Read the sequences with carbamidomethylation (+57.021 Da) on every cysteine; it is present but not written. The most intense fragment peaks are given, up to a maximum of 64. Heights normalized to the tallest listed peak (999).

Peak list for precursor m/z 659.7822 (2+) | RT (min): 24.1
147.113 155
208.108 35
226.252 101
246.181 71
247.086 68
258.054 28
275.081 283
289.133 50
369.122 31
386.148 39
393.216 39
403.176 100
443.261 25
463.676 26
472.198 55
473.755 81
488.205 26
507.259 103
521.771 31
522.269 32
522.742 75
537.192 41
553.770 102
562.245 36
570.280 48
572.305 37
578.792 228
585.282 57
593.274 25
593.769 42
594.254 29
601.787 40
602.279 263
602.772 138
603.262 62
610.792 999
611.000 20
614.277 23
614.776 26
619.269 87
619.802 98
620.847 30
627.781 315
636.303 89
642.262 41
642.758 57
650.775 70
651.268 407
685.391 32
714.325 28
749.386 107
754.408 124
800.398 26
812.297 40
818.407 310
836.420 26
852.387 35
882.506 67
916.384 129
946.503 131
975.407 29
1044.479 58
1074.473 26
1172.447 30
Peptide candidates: {"NCKS(ph)LENM(ox)VK": "very high"}
Formula: C49H88N15O21PS2 | Calculated monoisotopic mass: 1317.5458 Da | Precursor error: +3.0 ppm | Bonds covered: 8 of 9 | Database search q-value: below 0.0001 | From protein: Protein DJ-1 homolog A (DJ1A, Q9FPF0) | Organism: Arabidopsis thaliana | Observed mass: 1317.550 Da | Order not fixed by the main ion series: N1-C2
Matched peaks:
y1: 147.11
y2: 246.18
a2: 247.09
b2-17: 258.05
b2: 275.08
internal CK: 289.13
b3-17: 386.15
y3: 393.22
b3: 403.18
y4-64: 443.26
b7^2: 463.68
b4-98: 472.20
y8-98^2: 473.76
b8-98^2: 488.21
y4: 507.26
y8^2: 522.74
b8^2: 537.19
y9-98^2: 553.77
y5-64: 572.31
b5-98: 585.28
precursor-98^2: 610.79
y5-17: 619.27
precursor-64^2: 627.78
y5: 636.30
precursor-18^2: 650.78
precursor-17^2: 651.27
y6-64: 685.39
b6-98: 714.33
y6: 749.39
b6: 812.30
y7-98: 818.41
y7-64: 852.39
y7: 916.38
y8-98: 946.50
b8-98: 975.41
y8: 1044.48
b9-98: 1074.47
b9: 1172.45

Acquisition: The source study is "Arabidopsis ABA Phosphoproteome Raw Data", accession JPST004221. Source species: Arabidopsis thaliana. Sample conditions: strain: Col-0; genotype: wild type; material: shoot; treatment: abscisic acid (ABA); dose: 50 µM; time: 90 min; extract: phosphopeptide enrichment (HAMMOC). Cleavage enzyme: trypsin. Instrument: Q Exactive (fragmentation by HCD).